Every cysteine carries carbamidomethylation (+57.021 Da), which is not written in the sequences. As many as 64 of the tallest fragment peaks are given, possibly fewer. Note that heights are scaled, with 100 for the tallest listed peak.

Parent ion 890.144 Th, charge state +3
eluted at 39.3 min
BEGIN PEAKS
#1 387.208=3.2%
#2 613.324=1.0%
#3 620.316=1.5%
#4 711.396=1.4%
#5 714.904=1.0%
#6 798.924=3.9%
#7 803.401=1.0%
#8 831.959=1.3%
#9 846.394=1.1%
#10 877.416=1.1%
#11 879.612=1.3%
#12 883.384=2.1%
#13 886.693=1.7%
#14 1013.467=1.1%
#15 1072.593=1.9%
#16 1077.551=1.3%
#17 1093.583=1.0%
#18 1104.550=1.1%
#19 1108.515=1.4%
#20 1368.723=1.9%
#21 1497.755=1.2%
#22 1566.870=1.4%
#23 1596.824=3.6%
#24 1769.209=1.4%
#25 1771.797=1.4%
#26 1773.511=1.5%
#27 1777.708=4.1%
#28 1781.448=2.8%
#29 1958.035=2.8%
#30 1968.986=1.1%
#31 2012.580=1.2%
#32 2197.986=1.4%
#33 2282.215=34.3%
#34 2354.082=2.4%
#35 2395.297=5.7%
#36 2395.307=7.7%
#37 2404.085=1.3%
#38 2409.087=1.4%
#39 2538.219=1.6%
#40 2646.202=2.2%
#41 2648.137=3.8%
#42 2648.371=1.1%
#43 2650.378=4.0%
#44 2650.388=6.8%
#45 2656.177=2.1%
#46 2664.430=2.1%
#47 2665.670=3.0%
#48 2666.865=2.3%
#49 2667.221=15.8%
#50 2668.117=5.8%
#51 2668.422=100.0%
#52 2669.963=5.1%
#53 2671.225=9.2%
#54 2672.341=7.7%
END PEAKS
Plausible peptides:
1) CILPNIGHTPHKEVPELVLESSAK, probability 90%
Modifications: only the fixed ones; Formula: C118H194N32O36S; Monoisotopic mass: 2667.4054 Da; Explained intensity: 58%; Backbone bonds with an ion: 8 of 23; Protein's organism: Chryseobacterium nematophagum; Measured neutral mass: 2667.410 Da; Residues whose order the peaks leave open: C1-I2, P4-I6, G7-T9, P10-H11, P15-K24
Fragment annotation: 2668.422 p | 2282.215 y21 | 2395.297 y22 | 798.924 b14++ | 1596.824 b14 | 387.208 b3 | 1958.035 y18 | 1072.593 y10 | 1368.723 b12 | 620.316 int PNIGHT | 711.396 b6 | 831.959 y15++ | 1497.755 b13 | 714.904 y13++

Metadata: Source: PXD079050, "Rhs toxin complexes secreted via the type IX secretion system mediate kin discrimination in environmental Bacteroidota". This sample is of Chryseobacterium nematophagum origin. Conditions of this sample: material: culture supernatant (secreted proteins); time: overnight culture; extract: TCA precipitation. Digested with trypsin. MS/MS acquired on timsTOF HT.